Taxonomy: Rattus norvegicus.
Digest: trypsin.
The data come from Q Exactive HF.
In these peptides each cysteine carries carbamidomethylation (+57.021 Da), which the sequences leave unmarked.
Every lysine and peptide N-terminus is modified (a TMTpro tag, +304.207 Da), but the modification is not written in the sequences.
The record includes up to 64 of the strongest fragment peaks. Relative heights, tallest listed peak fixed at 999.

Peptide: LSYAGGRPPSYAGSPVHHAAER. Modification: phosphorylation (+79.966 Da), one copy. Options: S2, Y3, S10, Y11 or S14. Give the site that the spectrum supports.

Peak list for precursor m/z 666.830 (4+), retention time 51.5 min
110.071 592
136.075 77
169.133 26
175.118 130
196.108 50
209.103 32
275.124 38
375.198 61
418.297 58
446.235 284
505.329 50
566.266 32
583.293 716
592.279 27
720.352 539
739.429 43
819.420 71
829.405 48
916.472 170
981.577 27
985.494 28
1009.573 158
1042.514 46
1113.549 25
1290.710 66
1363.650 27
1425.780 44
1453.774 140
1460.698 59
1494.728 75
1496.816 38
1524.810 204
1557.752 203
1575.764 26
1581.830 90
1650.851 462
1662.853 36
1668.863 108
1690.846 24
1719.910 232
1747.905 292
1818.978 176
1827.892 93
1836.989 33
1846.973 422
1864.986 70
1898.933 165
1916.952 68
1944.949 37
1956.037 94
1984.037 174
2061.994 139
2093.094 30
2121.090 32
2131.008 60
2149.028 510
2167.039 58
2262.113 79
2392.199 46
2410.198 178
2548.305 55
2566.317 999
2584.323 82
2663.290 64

A modification at S14 accounts for b11 at 1453.774, b12 at 1524.810 and b13 at 1581.830, whereas one at Y11 does not. Supporting ion data: b11 at 1453.774, b12 at 1524.810 and b13 at 1581.830. Fit: S14, not S10. A modification at S14 accounts for b7 at 1009.573, b11 at 1453.774 and b12 at 1524.810, whereas one at Y3 does not. LSYAGGRPPSYAGS(ph)PVHHAAER, with S14 as the site.

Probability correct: 99%
Peaks accounted for: imm H = 110.071, imm Y = 136.075, y1 = 175.118, internal HA = 209.103, internal HH = 275.124, y3 = 375.198, b1 = 418.297, y4 = 446.235, b2 = 505.329, y5-NH3 = 566.266, y5 = 583.293, y6 = 720.352, b4 = 739.429, y7 = 819.420, y8 = 916.472, a7 = 981.577, y9-H3PO4 = 985.494, b7 = 1009.573, y10-H3PO4 = 1042.514, y11-H3PO4 = 1113.549, b10 = 1290.710, y13-H3PO4 = 1363.650, a11 = 1425.780, b11 = 1453.774, y14-H3PO4 = 1460.698, a12 = 1496.816, b12 = 1524.810, y15-H3PO4 = 1557.752, b13 = 1581.830, b14-H3PO4 = 1650.851, b15-H3PO4 = 1747.905, b16-H3PO4 = 1846.973, y19-H3PO4 = 1898.933, a16 = 1916.952, b16 = 1944.949, b17-H3PO4 = 1984.037, y20-H3PO4 = 2061.994, b18-H3PO4 = 2121.090, y21-H3PO4 = 2149.028, b21-H3PO4 = 2392.199